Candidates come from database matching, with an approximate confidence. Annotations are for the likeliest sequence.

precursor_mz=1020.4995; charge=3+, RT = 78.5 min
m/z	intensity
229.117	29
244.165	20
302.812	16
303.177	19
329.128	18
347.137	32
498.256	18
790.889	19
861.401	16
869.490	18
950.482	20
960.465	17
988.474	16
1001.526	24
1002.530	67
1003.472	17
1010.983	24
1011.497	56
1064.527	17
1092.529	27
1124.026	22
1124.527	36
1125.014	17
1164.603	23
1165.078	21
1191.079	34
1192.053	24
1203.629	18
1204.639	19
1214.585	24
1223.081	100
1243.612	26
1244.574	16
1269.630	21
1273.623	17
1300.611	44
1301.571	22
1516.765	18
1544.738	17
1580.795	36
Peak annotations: y12 (1544.738) | y18(2+) (1124.026) | y20(2+) (1223.081) | b22(2+) (1244.574) | y20-CH4SO(2+) (1191.079) | y20-NH3(2+) (1214.585) | b5-H2O (498.256) | y18(2+)+i (1124.527)
Peptide: SLVESVPTPSM[Oxidation]NKESNVEEEVWHFLR
How sure: 0.60
Lower-ranked matches: another sequence or form 0.40

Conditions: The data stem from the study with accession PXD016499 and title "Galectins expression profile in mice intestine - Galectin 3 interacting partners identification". The material is from Mus musculus. Conditions of this sample: strain: C57BL/6; material: jejunum enterocytes. The protease used was trypsin. The technique used to fragment the peptides was HCD.